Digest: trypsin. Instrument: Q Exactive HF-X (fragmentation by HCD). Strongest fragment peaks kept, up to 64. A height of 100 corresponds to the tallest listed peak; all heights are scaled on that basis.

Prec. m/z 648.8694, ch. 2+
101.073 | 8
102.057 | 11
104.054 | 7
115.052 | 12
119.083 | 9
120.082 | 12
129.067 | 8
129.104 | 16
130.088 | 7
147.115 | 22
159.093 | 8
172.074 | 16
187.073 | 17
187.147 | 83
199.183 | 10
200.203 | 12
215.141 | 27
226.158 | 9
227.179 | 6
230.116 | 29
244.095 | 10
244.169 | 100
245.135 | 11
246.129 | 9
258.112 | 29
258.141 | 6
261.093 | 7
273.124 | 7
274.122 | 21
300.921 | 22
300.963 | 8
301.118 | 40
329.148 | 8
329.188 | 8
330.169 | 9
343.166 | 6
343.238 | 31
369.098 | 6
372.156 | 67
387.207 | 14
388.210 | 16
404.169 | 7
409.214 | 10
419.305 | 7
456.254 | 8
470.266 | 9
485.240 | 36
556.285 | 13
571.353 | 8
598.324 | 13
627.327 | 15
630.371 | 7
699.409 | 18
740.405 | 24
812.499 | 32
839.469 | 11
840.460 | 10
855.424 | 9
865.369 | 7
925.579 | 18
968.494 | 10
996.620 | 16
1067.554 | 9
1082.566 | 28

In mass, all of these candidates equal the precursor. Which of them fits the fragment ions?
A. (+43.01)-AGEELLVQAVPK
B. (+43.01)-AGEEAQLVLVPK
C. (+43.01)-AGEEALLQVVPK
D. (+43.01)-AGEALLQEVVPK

The answer is D. Matching the b and y ions to the spectrum gives 7 for A, 7 for B, 8 for C and 15 for D.

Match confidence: probable
Annotation: 147.115 [y1+]; 244.169 [y2+]; 343.238 [y3+]; 571.353 [y5+]; 699.409 [y6+]; 812.499 [y7+]; 925.579 [y8+]; 996.620 [y9+]; 115.052 [b1+]; 172.074 [b2+]; 301.118 [b3+]; 372.156 [b4+]; 485.240 [b5+]; 598.324 [b6+]; 855.424 [b8+]; 129.104 [y1-H2O+]; 130.088 [y1-NH3+]; 226.158 [y2-H2O+]; 273.124 [a3+]; 187.073 [internal GE]; 199.183 [internal LL-CO]; 227.179 [internal LL]; 230.116 [internal QE-CO]; 258.112 [internal QE]; 456.254 [internal QEVV]; 470.266 [internal LQEV]; 101.073 [immonium Q]; 102.057 [immonium E]